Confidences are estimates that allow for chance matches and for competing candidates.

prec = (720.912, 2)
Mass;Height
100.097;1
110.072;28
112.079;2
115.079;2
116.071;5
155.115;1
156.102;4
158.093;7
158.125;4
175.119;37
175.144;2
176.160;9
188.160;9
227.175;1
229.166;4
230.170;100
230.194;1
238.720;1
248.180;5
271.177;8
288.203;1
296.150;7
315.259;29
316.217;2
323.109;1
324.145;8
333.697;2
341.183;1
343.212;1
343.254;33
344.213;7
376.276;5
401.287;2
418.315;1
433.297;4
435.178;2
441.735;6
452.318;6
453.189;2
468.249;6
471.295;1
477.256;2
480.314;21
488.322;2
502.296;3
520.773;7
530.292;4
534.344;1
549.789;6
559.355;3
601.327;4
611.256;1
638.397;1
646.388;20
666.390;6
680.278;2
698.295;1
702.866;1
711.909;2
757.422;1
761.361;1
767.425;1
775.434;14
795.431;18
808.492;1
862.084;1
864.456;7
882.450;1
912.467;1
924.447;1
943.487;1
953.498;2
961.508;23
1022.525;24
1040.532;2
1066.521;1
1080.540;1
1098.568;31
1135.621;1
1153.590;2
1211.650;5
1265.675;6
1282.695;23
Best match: [TMT6plex]-IHWESASLLR, probability 99%
Mods: a TMT 6/10/11-plex tag on the N-terminus | Calculated monoisotopic mass: 1439.8088 Da | Explained intensity: 78% | Bond coverage: 9 of 9 | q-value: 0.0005 | Protein's organism: Homo sapiens
Ions assigned: immonium H 110.072, y1-NH3 158.093, y1 175.119, int LL 227.175, intact tag 230.170, y2-NH3 271.177, y2 288.203, int HW-CO 296.150, a1 315.259, int HW 324.145, b1 343.254, y3 401.287, int HWE-H2O 435.178, b5++ 441.735, a2 452.318, int HWE 453.189, b6-H2O++ 468.249, y4-NH3 471.295, b6++ 477.256, b2 480.314, y4 488.322, b7++ 520.773, y9++ 549.789, y5 559.355, a3 638.397, y6 646.388, b3 666.390, precursor-H2O++ 711.909, y7-H2O 757.422, y7 775.434, b4 795.431, b5-H2O 864.456, y8-H2O 943.487, b6 953.498, y8 961.508, b7-H2O 1022.525, b7 1040.532, y9 1098.568, b8-H2O 1135.621

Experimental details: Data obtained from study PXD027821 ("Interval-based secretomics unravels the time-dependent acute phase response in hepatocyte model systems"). The biological material was derived from Homo sapiens. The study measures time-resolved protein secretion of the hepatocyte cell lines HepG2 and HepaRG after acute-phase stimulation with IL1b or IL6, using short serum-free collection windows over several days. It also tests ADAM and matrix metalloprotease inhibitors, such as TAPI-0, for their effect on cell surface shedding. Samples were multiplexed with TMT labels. Conditions of this sample: material: secretome (cell culture supernatant). The protein sample was treated with trypsin for digestion. The spectra were recorded on Q Exactive.